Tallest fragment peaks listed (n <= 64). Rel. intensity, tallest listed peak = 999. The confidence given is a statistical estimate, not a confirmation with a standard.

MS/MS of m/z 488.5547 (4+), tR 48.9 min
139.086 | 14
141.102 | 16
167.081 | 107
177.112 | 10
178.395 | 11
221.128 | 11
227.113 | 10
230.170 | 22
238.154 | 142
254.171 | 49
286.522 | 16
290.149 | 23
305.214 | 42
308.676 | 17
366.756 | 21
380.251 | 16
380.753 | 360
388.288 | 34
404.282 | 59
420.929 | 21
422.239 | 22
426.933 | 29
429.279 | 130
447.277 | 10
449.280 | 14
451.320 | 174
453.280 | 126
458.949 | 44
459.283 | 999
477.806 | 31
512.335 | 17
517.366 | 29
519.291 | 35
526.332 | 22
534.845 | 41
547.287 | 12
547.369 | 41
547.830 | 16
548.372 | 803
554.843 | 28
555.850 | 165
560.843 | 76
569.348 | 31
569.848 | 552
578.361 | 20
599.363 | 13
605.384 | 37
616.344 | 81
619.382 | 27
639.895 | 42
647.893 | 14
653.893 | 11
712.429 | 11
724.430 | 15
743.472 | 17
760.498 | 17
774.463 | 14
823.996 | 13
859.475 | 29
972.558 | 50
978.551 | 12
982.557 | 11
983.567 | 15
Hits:
1) [TMTpro]-VISRPPPSVS[Dehydrated]PPK[TMTpro] - 0.80
2) [TMTpro]-VISRPPPS[Dehydrated]VSPPK[TMTpro] - 0.10
The peaks do not settle the modification site.
Source protein: Lysine-specific demethylase 2B (KDM2B, Q8NHM5) | Location: 1022-1034 | Taxon: Homo sapiens
Matched peaks, taking the likeliest candidate:
139.086 | 14 (S[Dehydrated]P-CO internal)
141.102 | 16 (unassigned)
167.081 | 107 (S[Dehydrated]P internal)
177.112 | 10 (unassigned)
178.395 | 11 (unassigned)
221.128 | 11 (unassigned)
227.113 | 10 (unassigned)
230.170 | 22 (unassigned)
238.154 | 142 (unassigned)
254.171 | 49 (unassigned)
286.522 | 16 (unassigned)
290.149 | 23 (unassigned)
305.214 | 42 (tag ion)
308.676 | 17 (unassigned)
366.756 | 21 (unassigned)
380.251 | 16 (unassigned)
380.753 | 360 (b4 2+)
388.288 | 34 (unassigned)
404.282 | 59 (b1)
420.929 | 21 (unassigned)
422.239 | 22 (unassigned)
426.933 | 29 (unassigned)
429.279 | 130 (b5 2+)
447.277 | 10 (unassigned)
449.280 | 14 (unassigned)
451.320 | 174 (y1)
453.280 | 126 (unassigned)
458.949 | 44 (unassigned)
459.283 | 999 (unassigned)
477.806 | 31 (b6 2+)
512.335 | 17 (unassigned)
517.366 | 29 (b2)
519.291 | 35 (unassigned)
526.332 | 22 (b7 2+)
534.845 | 41 (unassigned)
547.287 | 12 (PPPSVS[Dehydrated] internal)
547.369 | 41 (unassigned)
547.830 | 16 (y8 2+)
548.372 | 803 (y2)
554.843 | 28 (unassigned)
555.850 | 165 (unassigned)
560.843 | 76 (b8-H2O 2+)
569.348 | 31 (unassigned)
569.848 | 552 (b8 2+)
578.361 | 20 (unassigned)
599.363 | 13 (unassigned)
605.384 | 37 (unassigned)
616.344 | 81 (unassigned)
619.382 | 27 (b9 2+)
639.895 | 42 (unassigned)
647.893 | 14 (unassigned)
653.893 | 11 (b10 2+)
712.429 | 11 (unassigned)
724.430 | 15 (unassigned)
743.472 | 17 (b4-NH3)
760.498 | 17 (b4)
774.463 | 14 (y12 2+)
823.996 | 13 (unassigned)
859.475 | 29 (unassigned)
972.558 | 50 (unassigned)
978.551 | 12 (unassigned)
982.557 | 11 (unassigned)
983.567 | 15 (unassigned)

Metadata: The material is from Homo sapiens. Recorded for this sample: extract: phosphopeptide enrichment (Fe-NTA). Peptides were generated by digestion with trypsin. Fragmentation: HCD; instrument: Orbitrap Fusion Lumos.